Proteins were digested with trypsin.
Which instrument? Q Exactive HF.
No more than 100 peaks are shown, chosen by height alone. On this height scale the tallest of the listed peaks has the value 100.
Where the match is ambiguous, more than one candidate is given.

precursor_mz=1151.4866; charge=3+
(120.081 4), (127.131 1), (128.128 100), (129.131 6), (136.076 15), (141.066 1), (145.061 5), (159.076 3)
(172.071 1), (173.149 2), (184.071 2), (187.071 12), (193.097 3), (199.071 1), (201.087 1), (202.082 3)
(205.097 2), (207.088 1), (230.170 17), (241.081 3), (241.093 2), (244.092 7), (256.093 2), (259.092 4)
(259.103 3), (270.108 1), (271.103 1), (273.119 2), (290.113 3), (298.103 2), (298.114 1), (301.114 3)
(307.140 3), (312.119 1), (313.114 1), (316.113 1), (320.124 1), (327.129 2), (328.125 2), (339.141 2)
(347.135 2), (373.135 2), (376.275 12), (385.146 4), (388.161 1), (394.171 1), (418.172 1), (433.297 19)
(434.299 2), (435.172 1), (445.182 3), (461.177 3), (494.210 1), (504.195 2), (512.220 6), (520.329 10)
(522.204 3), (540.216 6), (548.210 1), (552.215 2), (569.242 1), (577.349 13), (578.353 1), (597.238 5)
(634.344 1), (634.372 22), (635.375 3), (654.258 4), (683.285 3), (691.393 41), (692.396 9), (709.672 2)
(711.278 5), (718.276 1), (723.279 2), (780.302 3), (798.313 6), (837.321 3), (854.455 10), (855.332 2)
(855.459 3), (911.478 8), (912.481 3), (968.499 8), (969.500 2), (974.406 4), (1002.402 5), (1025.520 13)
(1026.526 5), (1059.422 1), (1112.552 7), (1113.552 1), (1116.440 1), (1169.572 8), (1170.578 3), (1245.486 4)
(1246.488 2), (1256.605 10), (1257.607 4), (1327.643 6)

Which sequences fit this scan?
GGSGGSHGGGSGFGGESGGSYGGGEEASGSGGGYGGGSGK[+229.1629] (99%)

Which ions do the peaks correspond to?
120.081 = imm(F), 127.131 = reporter ion, 128.128 = reporter ion, 129.131 = reporter ion, 136.076 = imm(Y), 141.066 = internal-AS-H2O, 145.061 = internal-GS, 159.076 = internal-AS, 172.071 = internal-GGG, 184.071 = b3-H2O, 187.071 = internal-GE, 201.087 = internal-EA, 202.082 = b3, 205.097 = internal-GF, 230.170 = tag ion, 241.081 = internal-EE-H2O, 241.093 = b4-H2O, 244.092 = internal-GGE, 259.092 = internal-EE, 259.103 = b4, 298.103 = internal-GEE-H2O, 298.114 = b5-H2O, 301.114 = internal-GGGE, 316.113 = internal-GEE, 339.141 = internal-GGSH, 347.135 = b10-H2O++, 373.135 = internal-GGEE, 376.275 = y1, 385.146 = b6-H2O, 433.297 = y2, 434.299 = y2 M+1, 512.220 = a7, 520.329 = y3, 522.204 = b7-H2O, 540.216 = b7, 569.242 = a8, 577.349 = y4, 578.353 = y4 M+1, 597.238 = b8, 634.372 = y5, 635.375 = y5 M+1, 654.258 = b9, 683.285 = a10, 691.393 = y6, 692.396 = y6 M+1, 711.278 = b10, 780.302 = b11-H2O, 798.313 = b11, 837.321 = b12-H2O, 854.455 = y7, 855.332 = b12, 855.459 = y7 M+1, 911.478 = y8, 912.481 = y8 M+1, 968.499 = y9, 969.500 = y9 M+1, 974.406 = a13, 1002.402 = b13, 1025.520 = y10, 1026.526 = y10 M+1, 1059.422 = b14, 1112.552 = y11, 1113.552 = y11 M+1, 1116.440 = b15, 1169.572 = y12, 1170.578 = y12 M+1, 1245.486 = b16, 1246.488 = b16 M+1, 1256.605 = y13, 1257.607 = y13 M+1, 1327.643 = y14

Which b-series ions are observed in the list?
b3, b4, b7, b8, b9, b10, b11, b12, b13, b14, b15 and b16.

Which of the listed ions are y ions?
y1, y2, y3, y4, y5, y6, y7, y8, y9, y10, y11, y12, y13 and y14.

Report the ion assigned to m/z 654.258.
The peak at m/z 654.258 comes from b9, that is, the first 9 residues (GGSGGSHGG), charge 1+.

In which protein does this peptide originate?
Keratin, type I cytoskeletal 9 (KRT9, P35527, Homo sapiens), residues 580 to 619.